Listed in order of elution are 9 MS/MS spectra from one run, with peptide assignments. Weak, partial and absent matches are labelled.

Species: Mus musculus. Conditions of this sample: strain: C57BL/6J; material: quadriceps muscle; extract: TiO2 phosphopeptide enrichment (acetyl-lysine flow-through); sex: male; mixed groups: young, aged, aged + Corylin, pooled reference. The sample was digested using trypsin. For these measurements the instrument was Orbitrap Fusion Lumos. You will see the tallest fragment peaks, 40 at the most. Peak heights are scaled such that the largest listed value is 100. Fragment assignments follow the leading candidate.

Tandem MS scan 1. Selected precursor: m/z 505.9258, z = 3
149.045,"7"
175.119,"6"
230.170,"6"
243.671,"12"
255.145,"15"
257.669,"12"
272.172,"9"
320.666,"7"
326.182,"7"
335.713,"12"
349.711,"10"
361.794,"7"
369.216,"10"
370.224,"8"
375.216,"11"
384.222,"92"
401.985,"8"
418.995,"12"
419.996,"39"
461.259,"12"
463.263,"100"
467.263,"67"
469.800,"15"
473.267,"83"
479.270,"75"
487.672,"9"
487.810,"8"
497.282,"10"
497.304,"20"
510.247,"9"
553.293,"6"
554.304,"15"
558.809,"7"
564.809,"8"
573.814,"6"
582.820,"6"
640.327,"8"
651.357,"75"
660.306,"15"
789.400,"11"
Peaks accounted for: 175.119 y1 | 272.172 y2 | 497.282 y4 | 554.304 y5 | 651.357 y6 | 326.182 y6^2 | 257.669 b2^2 | 349.711 b4^2 | 510.247 b7^2 | 255.145 y2-NH3 | 479.270 y4-H2O | 497.304 b2-NH3 | 384.222 b5-H3PO4^2 | 461.259 b7-H3PO4^2 | 573.814 b9-H3PO4^2 | 473.267 precursor-H3PO4^3 | 230.170 intact tag
First choice: [TMT6plex]-RQPSS[Phospho]PGPQPR 98%
Source protein: Alpha-1-syntrophin (Snta1, Q61234); Residues whose order the peaks leave open: R1-Q2, P3-S4, P8-Q9

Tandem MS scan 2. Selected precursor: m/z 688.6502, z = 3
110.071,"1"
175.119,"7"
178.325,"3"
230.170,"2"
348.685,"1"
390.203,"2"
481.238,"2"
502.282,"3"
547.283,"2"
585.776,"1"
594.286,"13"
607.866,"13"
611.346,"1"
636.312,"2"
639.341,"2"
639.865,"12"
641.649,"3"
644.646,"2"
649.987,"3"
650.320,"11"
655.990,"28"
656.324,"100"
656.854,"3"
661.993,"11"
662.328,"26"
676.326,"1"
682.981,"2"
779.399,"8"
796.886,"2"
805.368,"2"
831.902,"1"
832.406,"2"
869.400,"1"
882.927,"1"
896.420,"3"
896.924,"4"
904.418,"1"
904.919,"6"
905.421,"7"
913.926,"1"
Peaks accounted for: 175.119 y1 | 547.283 y5 | 676.326 y6 | 502.282 b4 | 639.341 b5 | 348.685 b6^2 | 779.399 b7-H3PO4 | 390.203 b7-H3PO4^2 | 611.346 a5 | 110.071 imm H | 230.170 intact tag
First choice: [TMT6plex]-GSAGHGT[Phospho]PERQETAAER selected as M+1 70%

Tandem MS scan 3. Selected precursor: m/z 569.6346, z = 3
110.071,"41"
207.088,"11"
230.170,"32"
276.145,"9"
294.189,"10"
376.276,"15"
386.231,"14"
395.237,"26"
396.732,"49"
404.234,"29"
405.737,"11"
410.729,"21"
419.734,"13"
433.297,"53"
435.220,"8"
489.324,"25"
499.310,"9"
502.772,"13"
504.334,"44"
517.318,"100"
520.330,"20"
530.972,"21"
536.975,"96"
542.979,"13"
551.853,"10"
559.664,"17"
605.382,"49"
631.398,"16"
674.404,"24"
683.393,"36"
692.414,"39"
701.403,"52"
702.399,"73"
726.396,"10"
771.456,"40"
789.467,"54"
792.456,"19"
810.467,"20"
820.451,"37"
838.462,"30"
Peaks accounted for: 376.276 y1 | 433.297 y2 | 504.334 y3 | 605.382 y4 | 435.220 y6^2 | 404.234 b2 | 517.318 b3 | 701.403 b5 | 838.462 b6 | 419.734 b6^2 | 294.189 y4-H2O^2 | 674.404 y5-H3PO4 | 771.456 y6-H3PO4 | 499.310 b3-H2O | 683.393 b5-H2O | 820.451 b6-H2O | 410.729 b6-H2O^2 | 502.772 b8-H3PO4^2 | 489.324 a3 | 810.467 a6 | 536.975 precursor-H3PO4^3 | 110.071 imm H | 230.170 intact tag
First choice: [TMT6plex]-SSIPSHPS[Phospho]TAGK[TMT6plex] 75% / [TMT6plex]-SSIPS[Phospho]HPSTAGK[TMT6plex] 25%
The site of the modification is ambiguous.

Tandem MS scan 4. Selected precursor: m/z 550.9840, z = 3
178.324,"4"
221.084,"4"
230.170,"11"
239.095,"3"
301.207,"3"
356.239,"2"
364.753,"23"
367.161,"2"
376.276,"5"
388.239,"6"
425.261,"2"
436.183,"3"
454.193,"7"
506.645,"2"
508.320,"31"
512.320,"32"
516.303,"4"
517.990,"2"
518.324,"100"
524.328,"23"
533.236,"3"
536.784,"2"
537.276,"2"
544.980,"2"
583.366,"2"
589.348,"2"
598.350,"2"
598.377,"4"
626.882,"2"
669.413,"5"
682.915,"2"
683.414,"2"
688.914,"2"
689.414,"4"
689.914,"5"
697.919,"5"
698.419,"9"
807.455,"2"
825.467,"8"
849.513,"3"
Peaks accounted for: 376.276 y1 | 364.753 y4^2 | 301.207 b1 | 388.239 b2 | 598.377 b4 | 669.413 b5 | 356.239 y4-NH3^2 | 583.366 y9-H3PO4^2 | 626.882 y10-H3PO4^2 | 825.467 b7-H3PO4 | 589.348 b10-H3PO4^2 | 518.324 precursor-H3PO4^3 | 544.980 precursor-H2O^3 | 230.170 intact tag
First choice: [TMT6plex]-ASPLASS[Phospho]PVRK[TMT6plex] 85% / [TMT6plex]-ASPLAS[Phospho]SPVRK[TMT6plex] 15%
The site of the modification is ambiguous.
Source protein: E3 SUMO-protein ligase RanBP2 (Ranbp2, Q9ERU9); Residues whose order the peaks leave open: P3-L4, S6-S7, P8-R10

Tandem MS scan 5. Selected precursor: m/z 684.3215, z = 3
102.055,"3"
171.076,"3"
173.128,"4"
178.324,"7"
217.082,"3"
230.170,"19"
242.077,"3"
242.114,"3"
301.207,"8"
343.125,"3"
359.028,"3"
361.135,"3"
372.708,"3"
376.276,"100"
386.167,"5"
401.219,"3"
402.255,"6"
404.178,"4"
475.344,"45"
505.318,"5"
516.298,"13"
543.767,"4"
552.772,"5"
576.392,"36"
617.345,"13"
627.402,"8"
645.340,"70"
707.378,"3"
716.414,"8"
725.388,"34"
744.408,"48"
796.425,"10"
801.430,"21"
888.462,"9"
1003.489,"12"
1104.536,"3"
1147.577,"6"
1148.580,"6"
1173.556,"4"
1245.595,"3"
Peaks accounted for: 376.276 y1 | 475.344 y2 | 576.392 y3 | 725.388 y4 | 796.425 y5 | 301.207 b1 | 402.255 b2 | 516.298 b3 | 645.340 b4 | 744.408 b5 | 801.430 b6 | 888.462 b7 | 1003.489 b8 | 1104.536 b9 | 707.378 y4-H2O | 617.345 a4 | 716.414 a5 | 217.082 internal-DT | 361.135 internal-GSDT | 102.055 imm E | 230.170 intact tag
First choice: [TMT6plex]-ATNEVGSDTC[Methylthio]AC[Methylthio]TVK[TMT6plex] selected as M+2 99%
Source protein: Titin (Ttn, A2ASS6); Residues whose order the peaks leave open: none

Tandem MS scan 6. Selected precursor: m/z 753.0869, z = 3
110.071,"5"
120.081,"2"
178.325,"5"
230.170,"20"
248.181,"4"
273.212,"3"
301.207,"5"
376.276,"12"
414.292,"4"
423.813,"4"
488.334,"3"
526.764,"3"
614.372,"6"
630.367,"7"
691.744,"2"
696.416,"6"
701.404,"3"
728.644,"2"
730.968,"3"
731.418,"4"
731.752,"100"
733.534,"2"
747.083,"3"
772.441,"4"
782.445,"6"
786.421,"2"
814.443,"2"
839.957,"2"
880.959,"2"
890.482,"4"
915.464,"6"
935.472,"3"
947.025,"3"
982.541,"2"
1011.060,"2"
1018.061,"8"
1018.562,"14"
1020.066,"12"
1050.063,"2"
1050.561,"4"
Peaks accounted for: 376.276 y1 | 733.534 y2 | 423.813 y3^2 | 488.334 y4^2 | 814.443 y10^2 | 301.207 b1 | 414.292 b2 | 630.367 b4 | 701.404 b5 | 772.441 b6 | 935.472 b7 | 782.445 y10-CH4SO^2 | 273.212 a1 | 731.752 precursor-CH4SO^3 | 747.083 precursor-H2O^3 | 230.170 intact tag
First choice: [TMT6plex]-AITDAAM[Dioxidation]M[Oxidation]AEELK[TMT6plex]K[TMT6plex] 90%
Residues whose order the peaks leave open: T3-D4, M8-E10

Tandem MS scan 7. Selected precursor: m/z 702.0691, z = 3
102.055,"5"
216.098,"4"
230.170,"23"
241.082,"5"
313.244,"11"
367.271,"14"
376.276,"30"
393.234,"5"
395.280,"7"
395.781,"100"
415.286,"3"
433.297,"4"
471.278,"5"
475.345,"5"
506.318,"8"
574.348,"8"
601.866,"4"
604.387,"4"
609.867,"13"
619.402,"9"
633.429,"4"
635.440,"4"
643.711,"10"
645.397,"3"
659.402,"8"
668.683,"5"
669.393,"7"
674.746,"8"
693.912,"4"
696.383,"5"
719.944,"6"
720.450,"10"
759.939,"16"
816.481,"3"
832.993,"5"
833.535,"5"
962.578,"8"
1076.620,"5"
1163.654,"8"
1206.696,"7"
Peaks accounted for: 376.276 y1 | 367.271 y2^2 | 395.781 y3^2 | 393.234 b1 | 506.318 b2 | 619.402 b3 | 720.450 b4 | 833.535 b5 | 962.578 b6 | 1076.620 b7 | 1163.654 b8 | 415.286 internal-GK[TMT6plex] | 102.055 imm E | 230.170 intact tag
First choice: [TMT6plex]-YILTLENSC[Methylthio]GK[TMT6plex]K[TMT6plex] selected as M+2 99%
Source protein: Titin (Ttn, A2ASS6); Residues whose order the peaks leave open: none

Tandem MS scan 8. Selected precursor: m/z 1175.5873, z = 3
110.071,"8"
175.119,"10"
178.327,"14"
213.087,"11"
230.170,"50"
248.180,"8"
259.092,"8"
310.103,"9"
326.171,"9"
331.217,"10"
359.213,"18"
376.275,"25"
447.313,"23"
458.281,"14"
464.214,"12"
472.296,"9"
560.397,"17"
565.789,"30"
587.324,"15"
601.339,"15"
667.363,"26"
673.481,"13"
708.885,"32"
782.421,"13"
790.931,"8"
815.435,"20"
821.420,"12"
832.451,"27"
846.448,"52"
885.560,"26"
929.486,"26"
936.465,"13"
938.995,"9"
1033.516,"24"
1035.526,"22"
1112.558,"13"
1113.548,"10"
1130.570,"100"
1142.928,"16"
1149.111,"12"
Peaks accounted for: 175.119 y1 | 667.363 y5 | 936.465 y8 | 1033.516 y9 | 1130.570 y10 | 565.789 y10^2 | 359.213 b1 | 472.296 b2 | 601.339 b3 | 815.435 b5 | 708.885 b8^2 | 782.421 b9^2 | 846.448 b10^2 | 1112.558 y10-H2O | 1113.548 y10-NH3 | 929.486 b12-H3PO4^2 | 1035.526 b14-H3PO4^2 | 331.217 a1 | 213.087 internal-PD | 326.171 internal-PDL | 464.214 internal-PPGPD | 110.071 imm H | 230.170 intact tag
First choice: [TMT6plex]-EIEVDEK[TMT6plex]DFQPS[Phospho]PDLIPPGPDVQHQR selected as M+1 99%
Source protein: Xin actin-binding repeat-containing protein 1 (Xirp1, O70373); Residues whose order the peaks leave open: V4-D5, E6-D8, P11-I16, G19-D21, V22-Q25

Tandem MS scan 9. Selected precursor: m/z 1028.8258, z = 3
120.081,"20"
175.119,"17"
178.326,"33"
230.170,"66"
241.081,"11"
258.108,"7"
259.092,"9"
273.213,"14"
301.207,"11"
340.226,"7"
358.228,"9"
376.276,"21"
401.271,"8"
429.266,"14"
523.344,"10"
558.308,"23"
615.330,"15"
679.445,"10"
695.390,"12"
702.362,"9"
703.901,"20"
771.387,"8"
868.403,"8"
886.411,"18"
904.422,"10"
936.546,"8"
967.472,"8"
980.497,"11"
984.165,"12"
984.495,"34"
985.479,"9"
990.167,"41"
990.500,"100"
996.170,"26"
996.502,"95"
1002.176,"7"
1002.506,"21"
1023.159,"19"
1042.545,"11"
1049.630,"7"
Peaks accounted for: 175.119 y1 | 936.546 y14^2 | 120.081 imm F | 230.170 intact tag
First choice: [TMT6plex]-TGMS[Phospho]C[Methylthio]FTEMC[Methylthio]HK[TMT6plex]QLVGLVVLTR selected as M+1 30% / [TMT6plex]-T[Phospho]GMSC[Methylthio]FTEMC[Methylthio]HK[TMT6plex]QLVGLVVLTR selected as M+1 15% / [TMT6plex]-VRETGALQNESANC[Methylthio]SLRPT[Phospho]AAQEQR 15% / [TMT6plex]-TGMSC[Methylthio]FT[Phospho]EMC[Methylthio]HK[TMT6plex]QLVGLVVLTR selected as M+1 10%